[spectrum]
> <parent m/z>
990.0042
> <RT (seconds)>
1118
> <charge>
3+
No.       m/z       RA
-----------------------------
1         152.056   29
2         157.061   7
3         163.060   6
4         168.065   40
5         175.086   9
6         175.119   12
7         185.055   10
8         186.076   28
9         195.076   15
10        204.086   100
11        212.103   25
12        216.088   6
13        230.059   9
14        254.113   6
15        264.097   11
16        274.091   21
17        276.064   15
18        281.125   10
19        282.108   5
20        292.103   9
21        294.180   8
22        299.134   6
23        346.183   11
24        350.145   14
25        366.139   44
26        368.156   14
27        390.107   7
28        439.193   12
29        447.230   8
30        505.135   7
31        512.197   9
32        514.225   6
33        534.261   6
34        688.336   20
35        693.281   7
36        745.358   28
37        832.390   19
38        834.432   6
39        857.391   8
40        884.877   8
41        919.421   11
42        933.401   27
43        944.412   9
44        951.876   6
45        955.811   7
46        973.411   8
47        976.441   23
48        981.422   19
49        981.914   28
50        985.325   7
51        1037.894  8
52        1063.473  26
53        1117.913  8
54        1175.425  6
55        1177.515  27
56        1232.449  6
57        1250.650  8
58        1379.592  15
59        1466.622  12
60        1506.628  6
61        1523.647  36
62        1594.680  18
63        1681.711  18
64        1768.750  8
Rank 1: C[+57.0215]DNDNDC[+57.0215]GDN[+0.9840]SDEAGC[+57.0215]SHSC[+57.0215]SSTQFK
ID confidence: favoured
Neutral mass: 2966.991 Da
Fragment assignments:
276.064: b2
294.180: y2
390.107: b3
505.135: b4
693.281: y12(2+)
857.391: y7
944.412: y8
951.876: y17(2+)
1037.894: y19(2+)
1063.473: y9-18
1117.913: y20(2+)
1175.425: y21(2+)
1232.449: y22(2+)

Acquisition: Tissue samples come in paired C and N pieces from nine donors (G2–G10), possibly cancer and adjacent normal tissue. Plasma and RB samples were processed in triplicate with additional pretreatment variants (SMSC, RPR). Enzyme used for proteolysis: trypsin. Note that fragmentation was by HCD.